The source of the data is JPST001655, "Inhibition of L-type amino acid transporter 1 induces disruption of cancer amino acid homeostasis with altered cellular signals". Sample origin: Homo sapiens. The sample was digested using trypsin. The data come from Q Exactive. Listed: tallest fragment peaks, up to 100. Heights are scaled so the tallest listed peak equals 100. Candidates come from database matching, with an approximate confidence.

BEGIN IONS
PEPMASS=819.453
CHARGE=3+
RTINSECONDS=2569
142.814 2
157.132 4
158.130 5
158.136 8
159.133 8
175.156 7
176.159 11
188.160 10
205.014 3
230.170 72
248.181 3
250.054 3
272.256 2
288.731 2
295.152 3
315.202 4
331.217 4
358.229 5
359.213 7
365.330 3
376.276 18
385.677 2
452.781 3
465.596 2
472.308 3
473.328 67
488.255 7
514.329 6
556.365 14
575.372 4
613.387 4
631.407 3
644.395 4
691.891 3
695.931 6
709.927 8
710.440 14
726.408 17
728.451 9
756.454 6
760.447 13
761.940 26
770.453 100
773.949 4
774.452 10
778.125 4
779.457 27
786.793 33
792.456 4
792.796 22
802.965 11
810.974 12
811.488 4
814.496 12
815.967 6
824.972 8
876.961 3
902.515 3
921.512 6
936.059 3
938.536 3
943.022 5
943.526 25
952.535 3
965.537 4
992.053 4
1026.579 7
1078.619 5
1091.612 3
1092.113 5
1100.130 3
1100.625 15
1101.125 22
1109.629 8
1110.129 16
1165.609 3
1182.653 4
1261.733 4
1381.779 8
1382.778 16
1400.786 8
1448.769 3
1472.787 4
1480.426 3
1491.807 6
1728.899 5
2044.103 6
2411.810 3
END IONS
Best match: [+229.1629]-EESK[+229.1629]K[+229.1629]EET[+79.9663]PGTPK[+229.1629]
Probability: 0.70
Other contenders: [+229.1629]-EESK[+229.1629]K[+229.1629]EETPGT[+79.9663]PK[+229.1629] [0.30]
Protein: Translocation protein SEC62 (SEC62, Q99442); Protein positions: 148-160; Precursor neutral mass: 2455.337 Da
Fragment annotation (best match): 376.276: y1; 473.328: y2; 728.451: y5; 359.213: b1; 488.255: b2; 709.927: b6²⁺; 774.452: b7²⁺; 1728.899: b8; 556.365: y3-H2O; 613.387: y4-H2O; 710.440: y5-H2O; 811.488: y6-H3PO4; 936.059: y11-H3PO4²⁺; 815.967: b8-H3PO4²⁺; 943.526: b11-H3PO4²⁺; 992.053: b12-H3PO4²⁺; 331.217: a1; 786.793: prec-H3PO4³⁺; 230.170: whole tag